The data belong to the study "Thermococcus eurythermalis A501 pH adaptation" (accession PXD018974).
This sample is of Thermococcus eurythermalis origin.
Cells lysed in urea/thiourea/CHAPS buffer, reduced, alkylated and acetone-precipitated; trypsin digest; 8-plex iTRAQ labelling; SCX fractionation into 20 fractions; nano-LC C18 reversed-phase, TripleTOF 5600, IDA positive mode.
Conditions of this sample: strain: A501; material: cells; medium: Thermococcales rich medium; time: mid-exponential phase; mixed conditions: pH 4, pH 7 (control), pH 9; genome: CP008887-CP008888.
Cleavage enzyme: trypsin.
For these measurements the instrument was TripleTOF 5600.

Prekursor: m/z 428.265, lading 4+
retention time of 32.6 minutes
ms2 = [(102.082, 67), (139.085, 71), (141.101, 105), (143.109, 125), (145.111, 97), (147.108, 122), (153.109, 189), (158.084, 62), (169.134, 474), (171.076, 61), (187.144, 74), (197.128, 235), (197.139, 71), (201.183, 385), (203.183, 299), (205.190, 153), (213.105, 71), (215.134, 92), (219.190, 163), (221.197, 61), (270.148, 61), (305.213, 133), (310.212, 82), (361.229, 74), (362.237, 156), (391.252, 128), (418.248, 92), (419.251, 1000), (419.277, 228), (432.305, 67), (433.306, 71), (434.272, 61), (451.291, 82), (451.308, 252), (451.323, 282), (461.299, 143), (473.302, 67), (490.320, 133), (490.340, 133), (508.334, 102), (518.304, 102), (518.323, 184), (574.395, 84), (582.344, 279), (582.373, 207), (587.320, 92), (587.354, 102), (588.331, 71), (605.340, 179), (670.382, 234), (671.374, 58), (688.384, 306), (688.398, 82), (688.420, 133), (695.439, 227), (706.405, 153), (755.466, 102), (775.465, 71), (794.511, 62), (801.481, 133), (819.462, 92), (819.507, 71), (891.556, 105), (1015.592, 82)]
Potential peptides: {"(+304.21)-NVSTLPVLMK(+304.21)": 0.99}
PTMs: an iTRAQ 8-plex tag on the N-terminus and an iTRAQ 8-plex tag on K10; Molecular formula: C63[13C]14H136N18[15N]2O20S; Backbone bonds with an ion: 9 of 9; Observed mass: 1709.031 Da; Residues the ladder does not order: none
Peak annotations: 305.213 [whole tag], 310.212 [int. LPV], 391.252 [a1], 419.251 [b1], 433.306 [y1-H2O], 451.323 [y1], 490.320 [a2], 518.323 [b2], 582.373 [y2], 587.354 [b3-H2O], 588.331 [b3-NH3], 605.340 [b3], 688.398 [b4-H2O], 695.439 [y3], 706.405 [b4], 794.511 [y4], 801.481 [b5-H2O], 819.507 [b5], 891.556 [y5], 1015.592 [b7]